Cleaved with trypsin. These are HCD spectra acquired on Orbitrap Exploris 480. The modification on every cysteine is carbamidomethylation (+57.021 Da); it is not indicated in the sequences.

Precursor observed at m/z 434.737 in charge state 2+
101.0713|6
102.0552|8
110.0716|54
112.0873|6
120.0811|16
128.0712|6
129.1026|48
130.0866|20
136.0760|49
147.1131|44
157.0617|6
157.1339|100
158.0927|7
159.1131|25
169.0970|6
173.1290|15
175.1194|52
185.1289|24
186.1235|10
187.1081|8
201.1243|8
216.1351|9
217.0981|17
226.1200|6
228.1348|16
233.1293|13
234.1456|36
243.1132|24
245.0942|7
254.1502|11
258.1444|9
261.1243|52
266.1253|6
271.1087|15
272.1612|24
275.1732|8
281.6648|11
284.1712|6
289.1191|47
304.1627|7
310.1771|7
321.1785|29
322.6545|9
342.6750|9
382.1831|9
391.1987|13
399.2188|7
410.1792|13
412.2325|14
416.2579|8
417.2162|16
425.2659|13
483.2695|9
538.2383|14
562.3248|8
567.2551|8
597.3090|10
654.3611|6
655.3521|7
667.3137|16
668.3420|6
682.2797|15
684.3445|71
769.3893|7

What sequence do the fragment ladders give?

Precursor: m/z 434.737; charge: 2+; neutral mass: 867.459 Da.

Stepping through the y ions from the C-terminus, beginning from water plus a proton (19.018):
y1 147.1131: +128.0953 = K
y2 275.1732: +128.0601 = Q
y3 412.2325: +137.0593 = H
y4 483.2695: +71.0370 = A
y5 597.3090: +114.0395 = N
y6 684.3445: +87.0355 = S
Last y -> MH+ (whole peptide): 184.12 = a gap consistent with A + L/I

b ladder, read from the N-terminal end, beginning with a proton (1.007):
b2 185.1289: +184.1216 = a gap consistent with A + L/I
b3 272.1612: +87.0323 = S

Result: [184.1216 Da]SNAHQK, incomplete where a mass is shown.

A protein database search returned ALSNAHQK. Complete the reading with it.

184.1216 = AL (calculated 184.121)
Total: 867.456 Da calculated, 867.459 Da from the precursor.

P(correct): 0.99
Peak annotations: 157.1339 a2 | 684.3445 y6 | 110.0716 H immonium | 129.1026 y1-H2O | 147.1131 y1 | 185.1289 b2 | 272.1612 b3 | 130.0866 y1-NH3 | 667.3137 y6-NH3 | 412.2325 y3 | 410.1792 internal-SNAH | 254.1502 b3-H2O | 597.3090 y5 | 342.6750 y6++ | 483.2695 y4 | 258.1444 y2-NH3 | 275.1732 y2 | 399.2188 y7++ | 101.0713 Q immonium